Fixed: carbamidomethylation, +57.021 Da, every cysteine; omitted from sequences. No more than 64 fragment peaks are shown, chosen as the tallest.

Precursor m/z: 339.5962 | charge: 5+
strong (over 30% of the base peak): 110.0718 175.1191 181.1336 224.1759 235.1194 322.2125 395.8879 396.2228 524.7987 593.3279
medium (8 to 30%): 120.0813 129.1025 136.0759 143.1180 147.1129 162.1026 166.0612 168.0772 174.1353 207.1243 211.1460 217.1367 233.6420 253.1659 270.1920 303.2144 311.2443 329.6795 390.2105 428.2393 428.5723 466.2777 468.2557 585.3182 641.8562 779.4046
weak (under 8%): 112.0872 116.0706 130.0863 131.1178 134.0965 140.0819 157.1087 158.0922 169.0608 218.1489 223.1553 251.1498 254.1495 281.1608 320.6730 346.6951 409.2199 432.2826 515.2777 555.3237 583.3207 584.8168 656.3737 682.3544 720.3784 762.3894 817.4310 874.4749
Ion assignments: [(175.1191, "y1 +R"), (303.2144, "y2 +K"), (466.2777, "y3 +Y"), (233.6420, "y3^2"), (682.3544, "y5 +SE"), (779.4046, "y6 +P"), (390.2105, "y6^2"), (468.2557, "y7^2 +R"), (524.7987, "y8^2 +L"), (593.3279, "y9^2 +H"), (395.8879, "y9^3"), (641.8562, "y10^2 +P"), (428.2393, "y10^3"), (157.1087, "y1-H2O"), (158.0922, "y1-NH3"), (584.8168, "y9-NH3^2"), (281.1608, "b3-H2O"), (396.2228, "QGIP internal"), (110.0718, "H immonium"), (112.0872, "R-NH3 immonium"), (136.0759, "Y immonium"), (428.5723, "y10^3 13C"), (585.3182, "y9-NH3^2 13C")]
Peptide: IQGIPHLRPSEYKR [firm]
Chemical formula: C76H124N24O20; Error: +1.3 ppm; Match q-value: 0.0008; Order taken from the database: I1-I4, S10-E11

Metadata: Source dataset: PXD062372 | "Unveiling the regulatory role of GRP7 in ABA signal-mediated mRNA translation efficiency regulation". Organism: Arabidopsis thaliana. Sample conditions: material: seedlings, 3 days old; strain: Col-0; genotype: pACTIN2::FLAG-eL18y transgenic; extract: anti-FLAG immunoprecipitate; method: in-gel digest, nanoLC-MS/MS Q Exactive. Protein digestion was performed with trypsin. Fragmentation | HCD.